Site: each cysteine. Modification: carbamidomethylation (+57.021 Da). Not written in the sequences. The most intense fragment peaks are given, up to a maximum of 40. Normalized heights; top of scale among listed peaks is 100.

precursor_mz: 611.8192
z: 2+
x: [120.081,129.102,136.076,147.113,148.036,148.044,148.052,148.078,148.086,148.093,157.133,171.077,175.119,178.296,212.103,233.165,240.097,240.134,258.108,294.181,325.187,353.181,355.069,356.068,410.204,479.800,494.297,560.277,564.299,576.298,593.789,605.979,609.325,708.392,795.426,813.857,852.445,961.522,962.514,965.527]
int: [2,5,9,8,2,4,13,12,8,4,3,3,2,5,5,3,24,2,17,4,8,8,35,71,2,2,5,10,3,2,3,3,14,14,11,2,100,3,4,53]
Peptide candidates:
* EQIGSVDTVFK: almost certain, 99%
Theoretical neutral mass: 1221.6241 Da
Error: -0.2 ppm
Share of listed intensity explained: 54%
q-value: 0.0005
Specificity: one end was not made by the enzyme
Order taken from the database: E1-Q2, T8-V9
Interpreted peaks: {"Imm-F": 120.081, "y1-H2O+": 129.102, "y1+": 147.113, "b2-H2O+": 240.097, "b2+": 258.108, "y2+": 294.181, "b3-H2O+": 353.181, "b4-H2O+": 410.204, "y4+": 494.297, "y5+": 609.325, "y6+": 708.392, "y7+": 795.426, "y8+": 852.445, "y9+": 965.527}

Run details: Proteins were subjected to digestion with trypsin. The instrument in this experiment was Orbitrap Fusion Lumos. Fragment peaks have been charge-reduced to 1+ wherever their charge could be determined.